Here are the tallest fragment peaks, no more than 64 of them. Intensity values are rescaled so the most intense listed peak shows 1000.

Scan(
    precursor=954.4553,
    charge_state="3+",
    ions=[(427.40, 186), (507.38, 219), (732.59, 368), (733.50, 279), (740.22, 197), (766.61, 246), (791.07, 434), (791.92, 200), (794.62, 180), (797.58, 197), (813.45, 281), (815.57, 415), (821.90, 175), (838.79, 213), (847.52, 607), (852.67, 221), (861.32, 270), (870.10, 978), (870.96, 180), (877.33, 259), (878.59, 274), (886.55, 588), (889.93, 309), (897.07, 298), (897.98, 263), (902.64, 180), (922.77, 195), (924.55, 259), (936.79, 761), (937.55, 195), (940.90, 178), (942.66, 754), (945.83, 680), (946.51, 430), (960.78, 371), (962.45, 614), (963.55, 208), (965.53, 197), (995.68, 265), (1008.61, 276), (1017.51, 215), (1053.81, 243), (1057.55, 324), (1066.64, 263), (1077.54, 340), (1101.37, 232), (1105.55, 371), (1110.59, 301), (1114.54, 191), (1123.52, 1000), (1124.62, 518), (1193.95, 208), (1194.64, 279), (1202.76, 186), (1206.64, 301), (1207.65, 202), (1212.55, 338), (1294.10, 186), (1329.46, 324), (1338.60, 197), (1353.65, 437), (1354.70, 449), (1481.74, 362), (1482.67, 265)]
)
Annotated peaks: y7 = 878.59, y8 = 965.53, y10 = 1123.52, y13 2+ = 740.22, y16 2+ = 960.78, y21 2+ = 1202.76, y24 2+ = 1338.60, b10 = 942.66, b11 = 1057.55, b15 2+ = 813.45, b16 2+ = 870.10, b23 2+ = 1212.55, b24 2+ = 1294.10, b10-H2O = 924.55, y9 or y18 2+ = 1066.64, y10 13C = 1124.62
What it could be:
  SVN[Deamidated]GVNASVLDYYQNIGTSENPVYEK (0.45)
  SVNGVNASVLDYYQN[Deamidated]IGTSENPVYEK (0.20)
  SVNGVNASVLDYYQ[Deamidated]NIGTSENPVYEK (0.10)
  SVNGVN[Deamidated]ASVLDYYQNIGTSENPVYEK (0.05)
  something unlisted (0.20)
The site of the modification is ambiguous.
Precursor neutral mass: 2860.344 Da

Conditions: Species listed for the study: Bathymodiolus thermophilus and Bathymodiolus azoricus. Sample conditions: material: gill tissue. Proteins were proteolysed with trypsin. Low-resolution MS/MS; allow 0.5 m/z on fragment masses.